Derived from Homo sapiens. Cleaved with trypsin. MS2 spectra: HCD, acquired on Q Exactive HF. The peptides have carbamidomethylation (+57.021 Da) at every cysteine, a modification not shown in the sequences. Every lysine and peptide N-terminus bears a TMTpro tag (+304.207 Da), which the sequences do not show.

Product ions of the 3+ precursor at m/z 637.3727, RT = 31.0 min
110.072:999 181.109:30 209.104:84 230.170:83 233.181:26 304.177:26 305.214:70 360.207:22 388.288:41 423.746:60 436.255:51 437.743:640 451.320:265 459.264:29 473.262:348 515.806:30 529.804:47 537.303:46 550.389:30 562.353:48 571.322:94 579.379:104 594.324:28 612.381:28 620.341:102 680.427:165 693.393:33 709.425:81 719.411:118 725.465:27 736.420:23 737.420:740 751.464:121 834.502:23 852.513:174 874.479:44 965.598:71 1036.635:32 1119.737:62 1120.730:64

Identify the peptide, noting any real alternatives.
MTTVHAITATQK
ID confidence: high, 99%

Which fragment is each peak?
110.072: imm. H | 181.109: internal HA-CO | 209.104: internal HA | 305.214: tag ion | 436.255: b1 | 437.743: b5++ | 451.320: y1 | 473.262: b6++ | 529.804: b7++ | 537.303: b2 | 562.353: y2-NH3 | 571.322: b8-H2O++ | 579.379: y2 | 620.341: b3-H2O | 680.427: y3 | 709.425: a4 | 719.411: b4-H2O | 737.420: b4 | 751.464: y4 | 834.502: y5-H2O | 852.513: y5 | 874.479: b5 | 965.598: y6 | 1036.635: y7

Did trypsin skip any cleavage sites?
No missed cleavages.

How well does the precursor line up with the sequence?
Referenced to the computed m/z of 637.3723, the error is +0.6 ppm.